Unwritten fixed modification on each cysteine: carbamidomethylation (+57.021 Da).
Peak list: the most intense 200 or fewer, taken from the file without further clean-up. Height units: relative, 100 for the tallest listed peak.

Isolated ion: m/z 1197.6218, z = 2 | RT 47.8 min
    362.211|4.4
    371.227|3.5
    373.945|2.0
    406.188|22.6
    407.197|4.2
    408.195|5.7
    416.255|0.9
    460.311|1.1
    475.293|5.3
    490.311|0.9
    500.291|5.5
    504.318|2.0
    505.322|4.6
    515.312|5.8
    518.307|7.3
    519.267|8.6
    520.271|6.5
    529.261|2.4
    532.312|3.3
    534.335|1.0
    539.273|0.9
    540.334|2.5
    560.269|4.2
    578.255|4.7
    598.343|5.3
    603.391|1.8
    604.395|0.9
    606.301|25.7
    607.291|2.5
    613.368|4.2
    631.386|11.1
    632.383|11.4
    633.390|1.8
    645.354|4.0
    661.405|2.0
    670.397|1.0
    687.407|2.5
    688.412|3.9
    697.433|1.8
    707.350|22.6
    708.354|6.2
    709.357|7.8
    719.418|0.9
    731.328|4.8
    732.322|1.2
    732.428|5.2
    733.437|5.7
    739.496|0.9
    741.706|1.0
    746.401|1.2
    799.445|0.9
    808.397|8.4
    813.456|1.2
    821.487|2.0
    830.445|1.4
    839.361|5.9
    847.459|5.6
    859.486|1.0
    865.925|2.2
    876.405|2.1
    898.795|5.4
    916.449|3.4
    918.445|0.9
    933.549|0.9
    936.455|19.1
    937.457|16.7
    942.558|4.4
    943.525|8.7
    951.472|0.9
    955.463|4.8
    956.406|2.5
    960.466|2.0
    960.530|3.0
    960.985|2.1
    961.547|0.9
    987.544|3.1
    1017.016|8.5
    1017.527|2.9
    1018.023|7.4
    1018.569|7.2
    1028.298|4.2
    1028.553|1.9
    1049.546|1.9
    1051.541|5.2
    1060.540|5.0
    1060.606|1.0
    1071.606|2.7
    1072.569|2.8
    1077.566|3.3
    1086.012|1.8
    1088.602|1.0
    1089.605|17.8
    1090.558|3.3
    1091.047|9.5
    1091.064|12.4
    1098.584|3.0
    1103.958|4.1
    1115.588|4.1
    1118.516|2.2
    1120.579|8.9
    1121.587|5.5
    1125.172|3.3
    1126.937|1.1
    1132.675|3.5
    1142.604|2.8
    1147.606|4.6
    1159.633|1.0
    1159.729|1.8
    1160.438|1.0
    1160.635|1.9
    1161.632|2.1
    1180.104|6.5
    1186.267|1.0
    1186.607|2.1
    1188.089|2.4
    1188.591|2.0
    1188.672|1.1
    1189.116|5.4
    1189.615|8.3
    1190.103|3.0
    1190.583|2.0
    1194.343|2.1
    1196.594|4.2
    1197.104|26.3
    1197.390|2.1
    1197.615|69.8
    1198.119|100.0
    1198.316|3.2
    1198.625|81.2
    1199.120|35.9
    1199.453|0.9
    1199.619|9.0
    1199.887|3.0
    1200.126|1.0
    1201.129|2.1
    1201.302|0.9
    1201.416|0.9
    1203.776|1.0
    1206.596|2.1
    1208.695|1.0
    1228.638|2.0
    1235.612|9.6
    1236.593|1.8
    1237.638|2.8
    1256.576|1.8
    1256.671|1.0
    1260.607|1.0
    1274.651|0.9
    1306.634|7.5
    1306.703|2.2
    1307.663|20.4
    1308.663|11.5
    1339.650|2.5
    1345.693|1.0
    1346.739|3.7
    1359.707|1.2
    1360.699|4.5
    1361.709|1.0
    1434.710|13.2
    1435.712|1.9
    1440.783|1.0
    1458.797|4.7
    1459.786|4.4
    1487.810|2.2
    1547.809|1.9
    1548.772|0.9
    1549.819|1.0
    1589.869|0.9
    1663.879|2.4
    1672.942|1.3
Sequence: TLFLGVTDLQADAIQTTSLCAR
How sure: 0.99
Elemental formula: C103H172N28O35S; Precursor mass error: +1.2 ppm; Intensity explained: 56%; Cleavages seen: 18 of 21; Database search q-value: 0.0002; Measured neutral mass: 2393.229 Da
Annotation: 362.211 -> b3, 371.227 -> int. LGVT, 406.188 -> y3, 475.293 -> b4, 504.318 -> a5, 519.267 -> y4, 532.312 -> b5, 603.391 -> a6, 604.395 -> a6 13C, 606.301 -> y5, 613.368 -> b6-18, 631.386 -> b6, 707.350 -> y6, 708.354 -> y6 13C, 732.428 -> b7, 808.397 -> y7, 847.459 -> b8, 918.445 -> y8-18, 936.455 -> y8, 937.457 -> y8 13C, 951.472 -> y18-18^2, 960.466 -> y18^2, 960.530 -> b9, 1017.016 -> y19^2, 1017.527 -> y19^2 13C, 1049.546 -> y9, 1060.606 -> a10, 1088.602 -> b10, 1090.558 -> y20^2, 1120.579 -> y10, 1121.587 -> y10 13C, 1142.604 -> b11-17, 1159.633 -> b11, 1189.116 -> parent-17^2, 1189.615 -> parent-17^2 13C, 1197.615 -> parent^2, 1198.119 -> parent^2 13C, 1198.625 -> parent^2 13C2, 1199.120 -> parent^2 13C3, 1235.612 -> y11, 1256.671 -> b12-18, 1274.651 -> b12, 1306.634 -> y12, 1345.693 -> b13, 1434.710 -> y13, 1435.712 -> y13 13C, 1440.783 -> b14-18, 1458.797 -> b14, 1547.809 -> y14

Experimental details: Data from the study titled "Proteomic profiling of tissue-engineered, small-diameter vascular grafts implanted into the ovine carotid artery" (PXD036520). The sample derives from Ovis aries. Enzyme: trypsin. Instrument of acquisition: timsTOF Pro.